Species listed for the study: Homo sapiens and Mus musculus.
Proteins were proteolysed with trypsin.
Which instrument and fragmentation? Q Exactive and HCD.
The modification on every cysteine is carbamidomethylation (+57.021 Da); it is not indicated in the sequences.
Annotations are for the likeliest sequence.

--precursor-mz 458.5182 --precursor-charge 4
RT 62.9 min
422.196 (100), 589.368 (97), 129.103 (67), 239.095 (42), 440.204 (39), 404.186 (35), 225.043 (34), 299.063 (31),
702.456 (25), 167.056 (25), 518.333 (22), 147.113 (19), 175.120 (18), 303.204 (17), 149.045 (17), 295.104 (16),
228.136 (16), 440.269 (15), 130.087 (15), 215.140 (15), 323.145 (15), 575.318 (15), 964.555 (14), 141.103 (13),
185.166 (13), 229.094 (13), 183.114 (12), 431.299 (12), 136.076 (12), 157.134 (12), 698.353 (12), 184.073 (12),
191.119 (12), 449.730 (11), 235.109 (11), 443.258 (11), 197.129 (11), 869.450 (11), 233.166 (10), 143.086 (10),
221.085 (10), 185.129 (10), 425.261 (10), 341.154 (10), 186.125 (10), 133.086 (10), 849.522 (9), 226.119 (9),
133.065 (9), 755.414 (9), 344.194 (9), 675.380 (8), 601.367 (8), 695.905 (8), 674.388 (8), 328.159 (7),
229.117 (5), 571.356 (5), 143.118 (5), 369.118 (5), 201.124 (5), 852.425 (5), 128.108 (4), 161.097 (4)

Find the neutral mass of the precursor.
1830.044 Da = 4 × (m/z − 1.00728).

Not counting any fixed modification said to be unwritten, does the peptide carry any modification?
None to report.

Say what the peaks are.
147.113: y1 +K, 303.204: y3 +GV, 431.299: y4 +K, 518.333: y5 +S, 589.368: y6 +A, 197.129: y6+++, 702.456: y7 +I, 849.522: y8 +F, 425.261: y8++, 964.555: y9 +D, 695.905: y13++, 228.136: b2 +IN, 129.103: y1-H2O, 130.087: y1-NH3, 571.356: y6-H2O, 344.194: internal-ASKG

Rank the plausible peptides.
INNVNKALDFIASKGVK [very strong]